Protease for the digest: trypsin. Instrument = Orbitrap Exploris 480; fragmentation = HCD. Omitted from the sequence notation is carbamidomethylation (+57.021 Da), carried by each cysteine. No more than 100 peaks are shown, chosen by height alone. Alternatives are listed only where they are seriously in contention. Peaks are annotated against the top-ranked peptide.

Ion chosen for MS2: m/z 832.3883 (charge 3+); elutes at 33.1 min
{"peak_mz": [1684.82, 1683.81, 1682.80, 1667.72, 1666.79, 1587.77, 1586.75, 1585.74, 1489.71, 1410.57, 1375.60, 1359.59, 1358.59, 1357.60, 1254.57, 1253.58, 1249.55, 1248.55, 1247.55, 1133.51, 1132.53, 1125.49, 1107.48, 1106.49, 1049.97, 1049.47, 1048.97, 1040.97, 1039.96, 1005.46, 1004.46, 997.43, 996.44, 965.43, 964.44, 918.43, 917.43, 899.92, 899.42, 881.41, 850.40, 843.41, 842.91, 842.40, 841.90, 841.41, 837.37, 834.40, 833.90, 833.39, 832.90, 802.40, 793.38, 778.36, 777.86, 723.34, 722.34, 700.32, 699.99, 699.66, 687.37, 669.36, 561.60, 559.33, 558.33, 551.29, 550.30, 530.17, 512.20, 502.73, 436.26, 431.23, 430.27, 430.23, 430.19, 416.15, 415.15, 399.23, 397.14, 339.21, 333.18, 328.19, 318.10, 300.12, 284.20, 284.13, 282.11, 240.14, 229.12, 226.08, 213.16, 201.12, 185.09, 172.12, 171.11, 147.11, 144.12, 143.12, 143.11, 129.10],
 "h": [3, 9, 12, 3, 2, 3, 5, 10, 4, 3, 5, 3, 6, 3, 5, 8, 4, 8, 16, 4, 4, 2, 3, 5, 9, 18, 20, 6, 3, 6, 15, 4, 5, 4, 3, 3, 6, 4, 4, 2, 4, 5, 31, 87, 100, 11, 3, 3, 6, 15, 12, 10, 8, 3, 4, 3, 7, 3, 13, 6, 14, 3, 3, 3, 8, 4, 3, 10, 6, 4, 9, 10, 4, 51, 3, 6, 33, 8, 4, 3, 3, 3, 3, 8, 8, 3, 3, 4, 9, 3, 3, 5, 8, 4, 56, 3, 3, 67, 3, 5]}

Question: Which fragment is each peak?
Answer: 147.11 is y1 +K, 333.18 is y3 +GE, 430.23 is y4 +P, 558.33 is y5 +K, 687.37 is y6 +E, 802.40 is y7 +D, 917.43 is y8 +N(deam), 1004.46 is y9 +S, 502.73 is y9(2+), 1133.51 is y10 +E, 1247.55 is y11 +N, 1375.60 is y12 +Q, 1585.74 is y14 +PL, 793.38 is y14(2+), 1682.80 is y15 +P, 841.90 is y15(2+), 899.42 is y16(2+) +D, 1048.97 is y19(2+) +PSD, 1106.49 is y20(2+) +D, 171.11 is b2 +AV, 284.20 is b3 +I, 399.23 is b4 +D, 129.10 is y1-H2O, 669.36 is y6-H2O, 1357.60 is y12-H2O, 1358.59 is y12-NH3, 1039.96 is y19-H2O(2+), 143.12 is a2, 185.09 is internal PS, 201.12 is internal ID-CO, 213.16 is internal VI, 229.12 is internal ID, 282.11 is internal DPS-H2O, 284.13 is internal PGE, 300.12 is internal DPS, 318.10 is internal SDD, 328.19 is internal VID, 339.21 is internal PLQ, 415.15 is internal DPSD, 436.26 is internal PPLQ, 512.20 is internal PSDDP, 550.30 is internal PPLQN, 144.12 is a2 isotope, 172.12 is b2 isotope, 416.15 is internal DPSD isotope, 431.23 is y4 isotope, 559.33 is y5 isotope, 842.40 is y15(2+) isotope, 842.91 is y15(2+) 2nd isotope, 843.41 is y15(2+) 3rd isotope, 899.92 is y16(2+) isotope, 918.43 is y8 isotope, 1005.46 is y9 isotope, 1049.47 is y19(2+) isotope, 1049.97 is y19(2+) 2nd isotope, 1248.55 is y11 isotope, 1249.55 is y11 2nd isotope, 1359.59 is y12-NH3 isotope, 1586.75 is y14 isotope, 1683.81 is y15 isotope, 1684.82 is y15 2nd isotope

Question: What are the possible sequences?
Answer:
1. AVIDPSDDPPLQNESN(deam)DEKPGEK, near certain, 99%

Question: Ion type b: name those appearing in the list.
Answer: b2, b3 and b4.